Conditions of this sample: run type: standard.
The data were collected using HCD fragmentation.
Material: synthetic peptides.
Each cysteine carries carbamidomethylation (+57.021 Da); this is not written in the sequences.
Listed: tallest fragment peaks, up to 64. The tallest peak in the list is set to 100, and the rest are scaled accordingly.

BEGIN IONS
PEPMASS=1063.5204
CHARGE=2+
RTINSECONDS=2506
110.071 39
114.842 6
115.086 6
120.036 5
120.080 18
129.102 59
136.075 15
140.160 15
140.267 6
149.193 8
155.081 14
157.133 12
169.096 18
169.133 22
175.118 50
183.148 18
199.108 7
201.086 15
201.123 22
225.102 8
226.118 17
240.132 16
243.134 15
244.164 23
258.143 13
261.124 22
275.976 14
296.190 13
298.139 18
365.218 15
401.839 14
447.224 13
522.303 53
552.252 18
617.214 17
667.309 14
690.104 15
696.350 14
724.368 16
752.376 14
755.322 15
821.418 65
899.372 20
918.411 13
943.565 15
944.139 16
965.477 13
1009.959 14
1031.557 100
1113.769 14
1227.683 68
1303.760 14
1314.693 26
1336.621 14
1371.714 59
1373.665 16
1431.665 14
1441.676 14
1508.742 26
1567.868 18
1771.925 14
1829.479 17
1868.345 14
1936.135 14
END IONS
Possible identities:
1. MGPSASSHGSPVPLPSDLSFR (90%)
Share of listed intensity explained: 40%
Cleavages seen: 8 of 20
Observed mass: 2125.026 Da
Residues the ladder does not order: M1-H8, P11-V12, P13-L14, S16-D17, L18-F20
Matched peaks:
1031.557: y9+
1227.683: y11+
821.418: y7+
1371.714: y13+
522.303: y4+
175.118: y1+
110.071: imm H
1314.693: y12+
899.372: b10+
120.080: imm F
724.368: y6+
755.322: b8+